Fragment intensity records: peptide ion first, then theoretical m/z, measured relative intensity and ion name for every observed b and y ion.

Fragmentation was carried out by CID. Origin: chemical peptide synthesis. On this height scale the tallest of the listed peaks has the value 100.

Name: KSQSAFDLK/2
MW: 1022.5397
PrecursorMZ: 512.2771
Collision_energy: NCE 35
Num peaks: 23
147.113 2 y1+
216.116 2 b4++
216.134 2 b2+
260.197 66 y2+
297.168 1 y5++
325.169 1 b6++
340.684 1 y6++
344.193 1 b3+
375.224 2 y3+
382.682 1 b7++
404.714 1 y7++
431.225 1 b4+
439.224 1 b8++
448.230 1 y8++
502.262 2 b5+
522.292 2 y4+
593.329 2 y5+
649.330 2 b6+
680.361 6 y6+
764.357 100 b7+
808.420 4 y7+
877.441 10 b8+
895.452 32 y8+

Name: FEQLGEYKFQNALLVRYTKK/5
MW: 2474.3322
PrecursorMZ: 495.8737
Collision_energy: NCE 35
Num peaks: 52
147.113 1 y1+
265.501 1 y6+++
270.163 1 y4++
275.208 1 y2+
277.118 3 b2+
303.196 3 y7+++
340.890 8 y8+++
348.214 1 y5++
364.569 5 y9+++
376.255 1 y3+
397.748 16 y6++
402.584 3 y10+++
405.177 12 b3+
445.270 23 y11+++
454.290 60 y7++
498.245 1 b8++
510.832 96 y8++
518.261 21 b4+
536.991 8 y13+++
539.319 1 y4+
546.350 25 y9++
571.779 3 b9++
575.282 9 b5+
591.345 100 y14+++
603.372 13 y10++
635.809 14 b10++
646.348 1 b16+++
653.367 21 y16+++
667.401 2 y11++
692.830 67 b11++
695.420 2 y5+
704.325 6 b6+
728.349 34 b12++
733.748 1 y18+++
734.385 1 b18+++
740.935 1 y12++
776.762 3 y19+++
777.083 1 b19+++
784.891 3 b13++
794.488 1 y6+
804.983 1 y13++
841.433 1 b14++
867.388 2 b7+
890.967 1 b15++
907.572 1 y7+
979.547 1 y16++
995.483 1 b8+
1036.089 1 y17++
1091.693 1 y9+
1142.552 1 b9+
1164.639 1 y19++
1270.610 1 b10+

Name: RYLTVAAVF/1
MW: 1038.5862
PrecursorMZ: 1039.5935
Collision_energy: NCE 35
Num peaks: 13
320.172 2 b2+
336.192 1 y3+
407.229 1 y4+
433.256 4 b3+
506.297 1 y5+
534.303 6 b4+
607.345 1 y6+
633.372 8 b5+
704.409 17 b6+
720.429 1 y7+
775.446 51 b7+
874.515 100 b8+
883.492 1 y8+

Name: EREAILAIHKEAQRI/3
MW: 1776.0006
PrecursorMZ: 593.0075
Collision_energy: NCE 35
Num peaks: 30
208.100 1 b3++
243.619 1 b4++
244.153 1 y4++
286.151 2 b2+
288.203 6 y2+
300.161 1 b5++
372.722 10 y6++
392.222 4 b7++
415.194 1 b3+
416.262 6 y3+
441.251 75 y7++
486.231 10 b4+
487.299 35 y4+
497.793 17 y8++
517.293 35 b9++
533.312 13 y9++
581.341 69 b10++
599.315 5 b5+
616.341 100 y5+
645.862 22 b11++
681.380 8 b12++
712.399 5 b6+
744.436 93 y6+
745.410 42 b13++
746.436 20 y13++
783.436 37 b7+
881.495 30 y7+
896.520 91 b8+
994.579 4 y8+
1033.579 10 b9+

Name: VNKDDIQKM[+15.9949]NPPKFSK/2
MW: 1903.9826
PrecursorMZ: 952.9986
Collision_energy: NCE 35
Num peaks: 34
342.214 3 b3+
381.213 17 y3+
457.241 19 b4+
471.256 2 b8++
509.308 4 y4+
572.267 27 b5+
601.795 1 b10++
606.361 16 y5+
610.826 1 y10++
650.322 4 b11++
667.368 8 y11++
685.352 56 b6+
703.414 100 y6+
724.882 15 y12++
762.896 21 b13++
782.395 25 y13++
813.410 22 b7+
817.457 24 y7+
836.430 40 b14++
846.443 37 y14++
879.946 46 b15++
903.464 30 y15++
941.505 11 b8+
964.492 11 y8+
1088.541 8 b9+
1092.587 27 y9+
1202.583 73 b10+
1220.646 15 y10+
1299.636 6 b11+
1333.730 29 y11+
1396.689 2 b12+
1448.757 24 y12+
1524.784 9 b13+
1563.784 4 y13+

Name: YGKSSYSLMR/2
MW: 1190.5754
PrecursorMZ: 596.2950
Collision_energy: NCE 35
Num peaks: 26
175.119 4 y1+
221.092 1 b2+
262.129 3 b5++
306.159 5 y2+
335.173 1 y5++
349.187 9 b3+
378.689 1 y6++
387.177 4 b7++
419.243 3 y3+
422.205 4 y7++
436.219 18 b4+
443.719 4 b8++
486.253 44 y8++
506.276 17 y4+
509.239 4 b9++
514.763 29 y9++
523.251 8 b5+
669.339 19 y5+
686.314 12 b6+
756.371 45 y6+
773.346 5 b7+
843.403 100 y7+
886.430 5 b8+
971.498 3 y8+
1017.471 7 b9+
1028.519 3 y9+

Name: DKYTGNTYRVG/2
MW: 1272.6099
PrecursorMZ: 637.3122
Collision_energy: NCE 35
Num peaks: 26
244.129 13 b2+
283.134 1 b5++
298.164 1 y5++
331.209 6 y3+
340.156 1 b6++
355.185 1 y6++
390.680 1 b7++
407.193 26 b3+
472.211 1 b8++
494.272 12 y4+
508.240 17 b4+
515.751 2 y9++
550.262 27 b9++
565.262 4 b5+
579.799 69 y10++
595.320 13 y5+
599.796 30 b10++
679.305 2 b6+
709.363 12 y6+
766.384 54 y7+
780.352 3 b7+
867.432 100 y8+
943.416 2 b8+
1030.495 92 y9+
1099.517 1 b9+
1198.585 1 b10+

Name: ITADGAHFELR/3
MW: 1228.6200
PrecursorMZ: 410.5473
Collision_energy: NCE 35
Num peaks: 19
175.119 1 y1+
215.139 21 b2+
282.661 1 y4++
286.176 1 b3+
288.203 4 y2+
333.664 1 b7++
351.190 2 y5++
401.203 3 b4+
415.219 2 y7++
417.246 1 y3+
458.225 1 b5+
471.719 2 b9++
472.733 8 y8++
508.251 100 y9++
558.775 54 y10++
564.314 21 y4+
701.373 1 y5+
829.432 1 y7+
944.458 1 y8+